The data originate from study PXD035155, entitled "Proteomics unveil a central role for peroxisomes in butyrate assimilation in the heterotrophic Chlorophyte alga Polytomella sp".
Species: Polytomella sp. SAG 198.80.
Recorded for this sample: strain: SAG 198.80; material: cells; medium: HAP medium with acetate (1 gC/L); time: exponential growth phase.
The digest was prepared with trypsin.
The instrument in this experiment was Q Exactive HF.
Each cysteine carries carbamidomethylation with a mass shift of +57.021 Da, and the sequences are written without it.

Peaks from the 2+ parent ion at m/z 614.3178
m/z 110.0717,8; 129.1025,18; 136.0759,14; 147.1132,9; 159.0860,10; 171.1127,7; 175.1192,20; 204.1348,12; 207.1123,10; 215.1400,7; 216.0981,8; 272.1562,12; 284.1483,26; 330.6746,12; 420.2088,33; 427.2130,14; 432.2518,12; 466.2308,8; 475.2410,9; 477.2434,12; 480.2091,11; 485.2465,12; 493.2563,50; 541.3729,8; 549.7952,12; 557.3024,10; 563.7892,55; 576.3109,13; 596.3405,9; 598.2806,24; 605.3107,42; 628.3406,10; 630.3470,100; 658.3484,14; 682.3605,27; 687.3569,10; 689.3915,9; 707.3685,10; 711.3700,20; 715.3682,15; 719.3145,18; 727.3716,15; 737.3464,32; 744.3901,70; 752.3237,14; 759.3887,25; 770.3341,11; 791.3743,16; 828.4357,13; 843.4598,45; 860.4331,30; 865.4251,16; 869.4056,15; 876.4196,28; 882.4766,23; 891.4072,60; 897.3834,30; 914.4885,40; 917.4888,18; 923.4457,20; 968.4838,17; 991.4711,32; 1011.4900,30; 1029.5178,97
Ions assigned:
630.3470 y6+
1029.5178 y10+
744.3901 y7+
563.7892 y11++
843.4598 y8+
605.3107 precursor-H2O++
914.4885 y9+
420.2088 y4+
598.2806 b6+
129.1025 y1-H2O+
727.3716 y7-NH3+
204.1348 y2+
147.1132 y1+
466.2308 b5-H2O+
171.1127 a2+
Sequences that fit: {"TPN(+0.98)AVNPITDGK": "confident, 99%"}
Calculated mass: 1226.6143 Da
Matched intensity: 40%
Bond coverage: 9 of 11
Protein match: Superoxide dismutase (A6XGW3)
Location: 127-138
Observed mass: 1226.621 Da
Order taken from the database: P7-I8, T9-D10